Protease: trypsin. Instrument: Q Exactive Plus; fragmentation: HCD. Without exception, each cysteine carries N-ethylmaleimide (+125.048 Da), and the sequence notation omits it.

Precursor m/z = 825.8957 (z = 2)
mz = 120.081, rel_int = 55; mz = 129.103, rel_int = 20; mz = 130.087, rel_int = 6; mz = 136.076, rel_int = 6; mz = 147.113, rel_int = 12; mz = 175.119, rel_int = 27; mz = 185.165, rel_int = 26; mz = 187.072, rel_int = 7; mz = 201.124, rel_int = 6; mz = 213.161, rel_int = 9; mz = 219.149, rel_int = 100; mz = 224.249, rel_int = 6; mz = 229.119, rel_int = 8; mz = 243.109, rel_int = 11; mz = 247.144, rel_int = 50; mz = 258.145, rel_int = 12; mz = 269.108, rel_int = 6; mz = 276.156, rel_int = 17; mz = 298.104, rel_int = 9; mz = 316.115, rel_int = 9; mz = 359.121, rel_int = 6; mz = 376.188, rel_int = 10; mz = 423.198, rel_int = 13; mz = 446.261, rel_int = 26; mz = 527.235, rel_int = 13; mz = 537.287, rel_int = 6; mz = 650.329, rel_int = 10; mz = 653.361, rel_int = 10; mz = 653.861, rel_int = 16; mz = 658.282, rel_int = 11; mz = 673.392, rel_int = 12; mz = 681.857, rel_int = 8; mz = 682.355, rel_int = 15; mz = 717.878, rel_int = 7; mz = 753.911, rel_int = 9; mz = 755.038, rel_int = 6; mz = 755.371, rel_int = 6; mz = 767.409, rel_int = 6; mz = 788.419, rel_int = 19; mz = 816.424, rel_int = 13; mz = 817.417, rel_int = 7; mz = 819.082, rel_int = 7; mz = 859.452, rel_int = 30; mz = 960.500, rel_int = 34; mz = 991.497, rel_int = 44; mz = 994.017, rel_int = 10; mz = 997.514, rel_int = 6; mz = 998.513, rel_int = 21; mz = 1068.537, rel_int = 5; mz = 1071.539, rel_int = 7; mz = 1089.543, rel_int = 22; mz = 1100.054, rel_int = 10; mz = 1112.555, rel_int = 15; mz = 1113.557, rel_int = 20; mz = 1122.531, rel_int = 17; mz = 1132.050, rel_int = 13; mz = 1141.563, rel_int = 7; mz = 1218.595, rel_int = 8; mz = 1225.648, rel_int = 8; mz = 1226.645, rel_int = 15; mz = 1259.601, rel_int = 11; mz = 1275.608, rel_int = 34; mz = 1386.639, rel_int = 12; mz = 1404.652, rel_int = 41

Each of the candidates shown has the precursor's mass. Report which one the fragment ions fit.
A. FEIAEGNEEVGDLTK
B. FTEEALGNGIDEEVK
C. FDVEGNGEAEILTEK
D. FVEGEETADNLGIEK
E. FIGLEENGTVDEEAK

Result: D, FVEGEETADNLGIEK.

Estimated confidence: 0.99
Fragment annotation: y1 (147.113), y2 (276.156), y4 (446.261), y6 (673.392), y7 (788.419), y8 (859.452), y9 (960.500), y10 (1089.543), y11 (1218.595), y12 (1275.608), y13 (1404.652), b2 (247.144), b3 (376.188), y1-H2O (129.103), y1-NH3 (130.087), y2-H2O (258.145), y10-H2O (1071.539), y13-H2O (1386.639), a2 (219.149), int EG (187.072), int VE-CO (201.124), int VE (229.119), int EGE-H2O (298.104), int EGE (316.115), F immonium (120.081)